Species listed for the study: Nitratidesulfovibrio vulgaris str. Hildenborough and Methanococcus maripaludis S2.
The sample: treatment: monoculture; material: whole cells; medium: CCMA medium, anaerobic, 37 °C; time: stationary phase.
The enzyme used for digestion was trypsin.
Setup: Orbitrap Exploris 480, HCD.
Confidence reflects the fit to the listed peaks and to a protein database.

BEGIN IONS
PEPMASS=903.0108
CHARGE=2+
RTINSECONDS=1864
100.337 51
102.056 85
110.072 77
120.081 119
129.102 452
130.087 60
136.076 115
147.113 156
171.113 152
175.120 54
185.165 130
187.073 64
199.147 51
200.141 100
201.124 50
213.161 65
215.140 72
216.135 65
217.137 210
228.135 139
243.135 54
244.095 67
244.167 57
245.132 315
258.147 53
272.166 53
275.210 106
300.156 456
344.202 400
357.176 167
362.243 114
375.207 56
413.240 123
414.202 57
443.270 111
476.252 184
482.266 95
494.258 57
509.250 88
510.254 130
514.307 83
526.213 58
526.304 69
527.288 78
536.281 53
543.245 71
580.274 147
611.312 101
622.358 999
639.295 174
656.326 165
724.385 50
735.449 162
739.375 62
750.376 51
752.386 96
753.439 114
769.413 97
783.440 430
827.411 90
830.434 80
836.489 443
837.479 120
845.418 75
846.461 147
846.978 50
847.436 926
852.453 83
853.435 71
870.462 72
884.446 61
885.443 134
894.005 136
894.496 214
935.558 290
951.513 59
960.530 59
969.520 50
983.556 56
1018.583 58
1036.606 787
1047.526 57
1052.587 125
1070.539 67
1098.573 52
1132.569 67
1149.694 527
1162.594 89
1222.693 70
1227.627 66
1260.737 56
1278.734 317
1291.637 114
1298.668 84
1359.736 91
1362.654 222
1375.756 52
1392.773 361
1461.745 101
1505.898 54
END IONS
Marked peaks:
- y1 +K, 147.113
- y2 +K, 275.210
- y3 +S, 362.243
- y5 +PY, 622.358
- y6 +L, 735.449
- y7 +T, 836.489
- y8 +V, 935.558
- y9 +T, 1036.606
- y10 +L, 1149.694
- y11 +E, 1278.734
- y12 +N, 1392.773
- y13++ +L, 753.439
- y15++ +GE, 846.461
- b2 +IG, 171.113
- b3 +E, 300.156
- b4 +L, 413.240
- b5 +N, 527.288
- b6 +E, 656.326
- b7 +L, 769.413
- b8 +T, 870.462
- b9 +V, 969.520
- y1-H2O, 129.102
- y1-NH3, 130.087
- y9-H2O, 1018.583
- y11-H2O, 1260.737
- y12-NH3, 1375.756
- b5-NH3, 510.254
- b6-NH3, 639.295
- b7-NH3, 752.386
- b8-H2O, 852.453
- b8-NH3, 853.435
- b9-H2O, 951.513
- p-H2O++, 894.005
- p-NH3++, 894.496
- internal GE, 187.073
- internal LN-CO, 200.141
- internal TV, 201.124
- internal LT, 215.140
- internal SK, 216.135
- internal LN, 228.135
- internal EL, 243.135
- internal NE, 244.095
- internal ELN, 357.176
- internal GELN, 414.202
- internal PYSK, 476.252
- imm(E), 102.056
- imm(Y), 136.076
Possible identities:
1) IGELNELTVTLPYSKK (confidence 0.99)
Mods: none | Molecular formula: C82H137N19O26 | Monoisotopic mass: 1803.9982 Da | Mass error: +4.9 ppm | Matched intensity: 58% | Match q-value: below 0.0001 | From protein: ATP/GTP-binding site motif A (P-loop) (MMP0755, Q6LZ74) | Taxon: Methanococcus maripaludis | Precursor neutral mass: 1804.007 Da | Stretches of unproven order: P12-Y13